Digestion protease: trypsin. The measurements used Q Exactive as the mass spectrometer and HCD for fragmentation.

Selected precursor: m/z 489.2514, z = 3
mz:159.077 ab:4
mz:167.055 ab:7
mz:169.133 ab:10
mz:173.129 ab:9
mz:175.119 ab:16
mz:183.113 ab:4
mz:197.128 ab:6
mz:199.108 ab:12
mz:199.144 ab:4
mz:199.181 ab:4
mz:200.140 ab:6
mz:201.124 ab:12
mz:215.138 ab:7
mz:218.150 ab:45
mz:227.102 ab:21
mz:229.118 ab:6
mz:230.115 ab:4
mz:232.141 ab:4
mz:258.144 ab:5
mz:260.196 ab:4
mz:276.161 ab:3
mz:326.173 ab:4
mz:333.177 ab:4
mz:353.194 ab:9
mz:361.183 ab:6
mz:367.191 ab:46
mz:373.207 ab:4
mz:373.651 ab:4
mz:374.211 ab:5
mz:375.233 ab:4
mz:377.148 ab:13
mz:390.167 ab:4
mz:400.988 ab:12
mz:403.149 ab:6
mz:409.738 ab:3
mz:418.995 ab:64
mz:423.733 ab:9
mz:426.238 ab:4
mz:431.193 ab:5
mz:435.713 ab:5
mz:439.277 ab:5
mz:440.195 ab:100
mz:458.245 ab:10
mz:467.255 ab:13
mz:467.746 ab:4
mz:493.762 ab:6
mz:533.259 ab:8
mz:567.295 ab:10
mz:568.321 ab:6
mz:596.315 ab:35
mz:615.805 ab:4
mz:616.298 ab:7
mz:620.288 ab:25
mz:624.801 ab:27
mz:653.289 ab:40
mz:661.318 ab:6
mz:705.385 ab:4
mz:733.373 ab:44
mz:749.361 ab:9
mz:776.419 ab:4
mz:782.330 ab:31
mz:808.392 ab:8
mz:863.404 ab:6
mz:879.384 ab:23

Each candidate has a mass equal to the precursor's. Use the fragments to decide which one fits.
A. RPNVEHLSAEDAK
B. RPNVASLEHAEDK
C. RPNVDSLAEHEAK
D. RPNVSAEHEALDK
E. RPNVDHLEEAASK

(A)
b and y ions matched in the spectrum: 10 for A, 0 for B, 2 for C, 0 for D and 0 for E.

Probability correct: 99%
Assignments: 218.15 [y2 +AK], 333.18 [y3 +D], 533.26 [y5 +AE], 620.29 [y6 +S], 596.32 [b5], 733.37 [b6 +H], 367.19 [b6^2+], 423.73 [b7^2+ +L], 567.30 [b10^2+ +SAE], 624.80 [b11^2+ +D], 200.14 [y2-H2O], 201.12 [y2-NH3], 458.25 [b8-H2O^2+], 493.76 [b9-H2O^2+], 568.32 [a5], 403.15 [int SAED]